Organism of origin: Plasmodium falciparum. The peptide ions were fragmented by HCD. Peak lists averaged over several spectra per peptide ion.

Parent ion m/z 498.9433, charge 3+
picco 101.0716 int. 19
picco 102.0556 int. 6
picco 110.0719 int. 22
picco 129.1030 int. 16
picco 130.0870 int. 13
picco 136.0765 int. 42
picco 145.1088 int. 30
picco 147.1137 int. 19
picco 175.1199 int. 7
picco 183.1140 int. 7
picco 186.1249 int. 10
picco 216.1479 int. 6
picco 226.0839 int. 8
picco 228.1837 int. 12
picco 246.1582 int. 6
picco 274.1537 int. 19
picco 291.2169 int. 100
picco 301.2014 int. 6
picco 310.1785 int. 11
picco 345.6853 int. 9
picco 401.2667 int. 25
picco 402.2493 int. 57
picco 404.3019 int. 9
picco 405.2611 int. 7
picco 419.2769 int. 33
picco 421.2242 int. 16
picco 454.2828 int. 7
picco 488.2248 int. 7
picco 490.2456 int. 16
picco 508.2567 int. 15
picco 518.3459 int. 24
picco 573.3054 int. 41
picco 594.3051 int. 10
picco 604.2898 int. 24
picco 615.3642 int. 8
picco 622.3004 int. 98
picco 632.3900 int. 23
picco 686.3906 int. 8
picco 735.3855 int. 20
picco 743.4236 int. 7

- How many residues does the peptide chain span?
  The peptide is 10 residues long.

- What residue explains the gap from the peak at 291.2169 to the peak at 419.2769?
  The gap equals 128.0600 and corresponds to glutamine (Q), which has a residue mass of 128.0586.

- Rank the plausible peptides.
  [iTRAQ4plex]-EFSNIQNVQK[iTRAQ4plex]
Certainty: 99%

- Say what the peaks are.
  291.2169 = y1; 622.3004 = b4; 402.2493 = y2-17; 419.2769 = y2; 145.1088 = whole tag; 401.2667 = y2-18; 604.2898 = b4-18; 518.3459 = y3; 632.3900 = y4; 735.3855 = b5; 274.1537 = b1; 101.0716 = imm(Q); 490.2456 = b3-18; 421.2242 = b2; 508.2567 = b3; 594.3051 = a4; 615.3642 = y4-17; 743.4236 = y5-17; 246.1582 = a1; 102.0556 = imm(E)

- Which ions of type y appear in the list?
  y1, y2, y3 and y4.